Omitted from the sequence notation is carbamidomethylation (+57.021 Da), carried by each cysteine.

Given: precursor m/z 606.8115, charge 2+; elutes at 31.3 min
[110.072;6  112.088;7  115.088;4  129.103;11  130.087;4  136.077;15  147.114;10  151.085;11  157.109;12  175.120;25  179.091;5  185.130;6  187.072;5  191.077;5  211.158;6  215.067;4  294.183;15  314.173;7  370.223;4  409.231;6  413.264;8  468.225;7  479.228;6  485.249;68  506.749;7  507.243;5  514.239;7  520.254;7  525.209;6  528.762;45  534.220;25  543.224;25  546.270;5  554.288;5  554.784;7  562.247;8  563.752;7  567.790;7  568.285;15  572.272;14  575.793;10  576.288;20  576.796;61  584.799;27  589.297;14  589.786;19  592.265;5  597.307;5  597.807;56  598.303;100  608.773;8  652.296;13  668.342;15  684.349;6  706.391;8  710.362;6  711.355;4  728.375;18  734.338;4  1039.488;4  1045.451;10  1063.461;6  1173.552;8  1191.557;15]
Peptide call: RVNDYPTAVR with a sodium ion in place of a proton (+21.982 Da); the site is not settled (weak, 45%); else another sequence or form (weak, 55%)
Precursor neutral mass: 1211.608 Da
Annotated peaks:
112.088  immonium R-NH3
136.077  immonium Y
157.109  y1-H2O
175.120  y1
370.223  b3
479.228  y8++
520.254  y9-NH3++
528.762  y9++
597.807  precursor-H2O++
598.303  precursor-NH3++
652.296  b5-H2O
706.391  y6
1039.488  y9-NH3

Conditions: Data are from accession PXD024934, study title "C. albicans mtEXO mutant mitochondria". Taxon: Candida albicans. Experimental condition: material: isolated mitochondria; extract: FASP trypsin digest. enzyme=trypsin. Fragmentation was carried out by HCD, with LTQ Orbitrap Elite as the instrument.